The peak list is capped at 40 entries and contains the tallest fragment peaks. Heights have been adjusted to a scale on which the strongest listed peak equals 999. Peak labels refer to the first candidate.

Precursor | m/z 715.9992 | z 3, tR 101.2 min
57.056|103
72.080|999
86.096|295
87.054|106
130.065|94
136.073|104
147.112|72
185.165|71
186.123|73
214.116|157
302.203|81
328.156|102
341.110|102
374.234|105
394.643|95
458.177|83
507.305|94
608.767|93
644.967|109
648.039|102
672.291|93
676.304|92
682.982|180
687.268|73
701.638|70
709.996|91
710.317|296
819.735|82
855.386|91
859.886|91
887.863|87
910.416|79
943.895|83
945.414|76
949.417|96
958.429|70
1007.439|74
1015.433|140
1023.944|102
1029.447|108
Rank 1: not identified
Neutral mass: 2144.976 Da

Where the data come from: Organism(s): Haloferax mediterranei ATCC 33500. Recorded for this sample: strain: R-4 (ATCC 33500); material: membrane fraction (detergent micelles); genotype: wild type; treatment: anaerobic with 50 mM nitrate (denitrifying); time: 6 days anaerobic incubation; medium: 20% salt water with 0.5% yeast extract; extract: Triton X-100 solubilised membrane proteins; method: reversed-phase peptide LC, positive ESI QTOF, Auto MS/MS. The peptides result from digestion with trypsin. Ions fragmented via CID.